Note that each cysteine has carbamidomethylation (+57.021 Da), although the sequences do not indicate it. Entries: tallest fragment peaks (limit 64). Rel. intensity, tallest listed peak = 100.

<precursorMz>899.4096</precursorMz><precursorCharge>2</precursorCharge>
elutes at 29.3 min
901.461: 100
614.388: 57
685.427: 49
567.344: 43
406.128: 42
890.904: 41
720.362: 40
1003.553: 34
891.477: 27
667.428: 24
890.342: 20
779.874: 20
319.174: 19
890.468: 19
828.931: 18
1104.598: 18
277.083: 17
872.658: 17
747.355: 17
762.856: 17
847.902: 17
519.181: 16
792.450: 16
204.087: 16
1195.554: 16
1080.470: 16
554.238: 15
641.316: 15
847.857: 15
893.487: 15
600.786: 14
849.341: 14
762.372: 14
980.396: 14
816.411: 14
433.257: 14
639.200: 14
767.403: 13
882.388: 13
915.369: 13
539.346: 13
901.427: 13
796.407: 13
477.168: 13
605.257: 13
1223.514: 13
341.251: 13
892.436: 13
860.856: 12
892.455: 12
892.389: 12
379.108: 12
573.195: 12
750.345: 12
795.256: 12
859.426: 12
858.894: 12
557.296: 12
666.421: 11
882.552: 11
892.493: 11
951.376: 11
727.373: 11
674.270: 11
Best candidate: M(+15.99)EEACGTIAVYQGPQK
P(correct): 99%
Other possibilities: nothing close
Theoretical neutral mass: 1796.8073 Da
Error: -1.5 ppm
Share of listed intensity explained: 24%
Backbone bonds with an ion: 8 of 15
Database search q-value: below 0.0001
From protein: Ras GTPase-activating protein 2 (RASA2, Q15283)
Measured neutral mass: 1796.805 Da
Stretches of unproven order: M1-E2, C5-G6, A9-V10, Q12-K16
Fragment matches:
901.461: 100 ?
614.388: 57 ?
685.427: 49 ?
567.344: 43 ?
406.128: 42 b3
890.904: 41 precursor-17^2
720.362: 40 y6
1003.553: 34 y9
891.477: 27 ?
667.428: 24 ?
890.342: 20 b8-18
779.874: 20 ?
319.174: 19 ?
890.468: 19 y8
828.931: 18 ?
1104.598: 18 y10
277.083: 17 b2
872.658: 17 ?
747.355: 17 ?
762.856: 17 ?
847.902: 17 ?
519.181: 16 ?
792.450: 16 ?
204.087: 16 ?
1195.554: 16 ?
1080.470: 16 ?
554.238: 15 ?
641.316: 15 ?
847.857: 15 ?
893.487: 15 ?
600.786: 14 ?
849.341: 14 ?
762.372: 14 ?
980.396: 14 ?
816.411: 14 ?
433.257: 14 ?
639.200: 14 ?
767.403: 13 ?
882.388: 13 ?
915.369: 13 ?
539.346: 13 ?
901.427: 13 ?
796.407: 13 ?
477.168: 13 b4
605.257: 13 ?
1223.514: 13 b11-18
341.251: 13 ?
892.436: 13 ?
860.856: 12 ?
892.455: 12 ?
892.389: 12 ?
379.108: 12 ?
573.195: 12 b5-64
750.345: 12 ?
795.256: 12 b7
859.426: 12 ?
858.894: 12 ?
557.296: 12 y5
666.421: 11 ?
882.552: 11 ?
892.493: 11 ?
951.376: 11 ?
727.373: 11 ?
674.270: 11 ?

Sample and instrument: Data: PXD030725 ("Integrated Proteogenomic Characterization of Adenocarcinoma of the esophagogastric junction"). Sampled organism(s): Homo sapiens. Sample details: material: esophagogastric junction tissue. The peptides come from proteins digested with trypsin. Spectrometer: autoflex.